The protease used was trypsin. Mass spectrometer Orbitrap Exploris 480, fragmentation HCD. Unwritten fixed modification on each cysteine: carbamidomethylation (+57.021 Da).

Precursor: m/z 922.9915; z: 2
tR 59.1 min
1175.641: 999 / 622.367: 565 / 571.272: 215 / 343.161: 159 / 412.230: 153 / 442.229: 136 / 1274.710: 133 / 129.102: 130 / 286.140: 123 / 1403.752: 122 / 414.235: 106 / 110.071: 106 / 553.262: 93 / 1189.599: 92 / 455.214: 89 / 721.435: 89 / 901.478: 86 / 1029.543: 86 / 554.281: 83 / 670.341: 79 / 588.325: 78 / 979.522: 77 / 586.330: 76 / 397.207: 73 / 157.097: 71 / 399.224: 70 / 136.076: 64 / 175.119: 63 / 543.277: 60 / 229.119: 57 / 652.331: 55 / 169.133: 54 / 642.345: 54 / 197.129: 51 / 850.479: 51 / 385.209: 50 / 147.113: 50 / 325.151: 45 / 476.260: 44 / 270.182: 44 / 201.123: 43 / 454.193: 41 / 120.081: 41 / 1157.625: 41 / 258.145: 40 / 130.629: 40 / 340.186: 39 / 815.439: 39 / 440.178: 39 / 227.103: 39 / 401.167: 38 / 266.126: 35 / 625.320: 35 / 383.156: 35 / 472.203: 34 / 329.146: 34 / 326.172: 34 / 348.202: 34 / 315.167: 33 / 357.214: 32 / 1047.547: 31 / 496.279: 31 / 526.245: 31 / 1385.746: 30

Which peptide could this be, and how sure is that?
GDLGVEVPVEEVPIHQK, probability 0.99

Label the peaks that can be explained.
147.113 y(1)
412.230 y(3)
622.367 y(5)
721.435 y(6)
850.479 y(7)
979.522 y(8)
1175.641 y(10)
588.325 y(10)++
1274.710 y(11)
1403.752 y(12)
286.140 b(3)
343.161 b(4)
442.229 b(5)
571.272 b(6)
670.341 b(7)
129.102 y(1)-H2O
1157.625 y(10)-H2O
1385.746 y(12)-H2O
325.151 b(4)-H2O
553.262 b(6)-H2O
652.331 b(7)-H2O
258.145 a(3)
315.167 a(4)
414.235 a(5)
543.277 a(6)
642.345 a(7)
157.097 int(GV)
169.133 int(VP-CO)
197.129 int(VP)
201.123 int(DL-CO)
229.119 int(DL)
266.126 int(HQ)
270.182 int(LGV)
326.172 int(EVP)
348.202 int(PIH)
385.209 int(DLGV)
399.224 int(LGVE)
455.214 int(PVEE)
476.260 int(PIHQ)
554.281 int(PVEEV)
110.071 Imm-H

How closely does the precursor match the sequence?
The m/z should be 922.9913 in theory, so the error is +0.3 ppm.

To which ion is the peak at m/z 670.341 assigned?
The ion b(7) accounts for m/z 670.341: the first 7 residues (GDLGVEV), charge 1+.